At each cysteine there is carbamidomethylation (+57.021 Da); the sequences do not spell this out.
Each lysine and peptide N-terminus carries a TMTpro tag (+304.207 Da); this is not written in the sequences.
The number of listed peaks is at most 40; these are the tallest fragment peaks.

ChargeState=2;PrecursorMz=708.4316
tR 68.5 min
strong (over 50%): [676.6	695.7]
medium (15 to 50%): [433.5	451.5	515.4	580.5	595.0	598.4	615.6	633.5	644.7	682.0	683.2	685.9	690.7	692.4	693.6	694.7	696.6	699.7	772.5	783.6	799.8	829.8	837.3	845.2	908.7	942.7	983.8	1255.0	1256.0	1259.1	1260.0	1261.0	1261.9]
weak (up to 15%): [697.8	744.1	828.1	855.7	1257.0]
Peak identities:
* 783.6 = y7
* 983.8 = y9
* 433.5 = b1
* 633.5 = b3
* 829.8 = b5
* 942.7 = b6
* 615.6 = b3-H2O
* 699.7 = parent-H2O(2+)
Candidate sequences:
* QSIPVLLEGR (prob. 90%)
Modifications: only the fixed ones; Mass error: +1.3 ppm; Intensity explained: 20%; Bonds covered: 4 of 9; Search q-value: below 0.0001; Protein match: ATP-dependent DNA helicase DDX31 (DDX31, Q9H8H2); Taxon: Homo sapiens; Neutral mass: 1414.849 Da

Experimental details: Sample: Homo sapiens. Sample details: strain: Ramos; material: cells. For digestion, trypsin was used. Fragmentation method: CID. Fragment m/z values are accurate only to about 0.5.